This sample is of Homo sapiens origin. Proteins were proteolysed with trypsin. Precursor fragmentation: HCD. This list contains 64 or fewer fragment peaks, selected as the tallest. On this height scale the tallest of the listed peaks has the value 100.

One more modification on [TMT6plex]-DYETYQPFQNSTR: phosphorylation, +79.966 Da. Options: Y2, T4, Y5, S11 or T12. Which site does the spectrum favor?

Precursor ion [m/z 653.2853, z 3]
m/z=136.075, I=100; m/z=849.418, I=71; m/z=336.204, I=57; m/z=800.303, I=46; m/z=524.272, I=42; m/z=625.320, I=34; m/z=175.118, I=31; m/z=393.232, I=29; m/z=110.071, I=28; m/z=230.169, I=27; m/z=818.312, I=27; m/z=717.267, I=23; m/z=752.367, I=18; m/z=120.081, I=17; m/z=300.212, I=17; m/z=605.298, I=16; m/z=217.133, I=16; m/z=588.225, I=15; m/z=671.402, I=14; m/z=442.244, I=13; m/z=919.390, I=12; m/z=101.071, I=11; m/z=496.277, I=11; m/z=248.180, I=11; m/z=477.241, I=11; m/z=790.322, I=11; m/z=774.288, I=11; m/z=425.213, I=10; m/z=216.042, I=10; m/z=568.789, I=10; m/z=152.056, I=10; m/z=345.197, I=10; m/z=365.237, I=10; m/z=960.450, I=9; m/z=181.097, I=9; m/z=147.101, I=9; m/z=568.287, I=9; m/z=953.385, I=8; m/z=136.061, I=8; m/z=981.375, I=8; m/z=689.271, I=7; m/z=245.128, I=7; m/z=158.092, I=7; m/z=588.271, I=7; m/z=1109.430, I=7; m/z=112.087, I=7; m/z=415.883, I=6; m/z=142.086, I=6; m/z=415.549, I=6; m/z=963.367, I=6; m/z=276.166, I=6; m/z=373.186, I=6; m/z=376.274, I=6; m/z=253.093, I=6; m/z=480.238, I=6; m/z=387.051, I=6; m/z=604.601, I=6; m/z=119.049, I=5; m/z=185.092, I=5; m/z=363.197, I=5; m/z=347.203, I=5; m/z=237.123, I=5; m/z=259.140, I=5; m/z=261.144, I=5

The ions b2 at 588.225 and b3 at 717.267 fit Y2 and not T4. b2 at 588.225, b3 at 717.267 and b4 at 818.312 can be matched with the modification on Y2, but not with it on Y5. b3 at 717.267, b4 at 818.312 and y7 at 849.418 will fit Y2 but will not fit S11. The location is Y2: [TMT6plex]-DY[Phospho]ETYQPFQNSTR.

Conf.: 0.99
Assigned peaks: {"175.118": "y1", "276.166": "y2", "363.197": "y3", "477.241": "y4", "605.298": "y5", "752.367": "y6", "849.418": "y7", "425.213": "y7++", "345.197": "b1", "588.225": "b2", "717.267": "b3", "818.312": "b4", "981.375": "b5", "1109.430": "b6", "158.092": "y1-NH3", "259.140": "y2-NH3", "588.271": "y5-NH3", "960.450": "y8-NH3", "480.238": "y8-H2O++", "800.303": "b4-H2O", "963.367": "b5-H2O", "689.271": "a3", "790.322": "a4", "953.385": "a5", "217.133": "internal-PF-CO", "245.128": "internal-PF", "373.186": "internal-QPF", "101.071": "Imm-Q", "112.087": "Imm-R-NH3", "120.081": "Imm-F", "136.075": "Imm-Y", "216.042": "Imm-Y(ph)", "230.169": "whole tag"}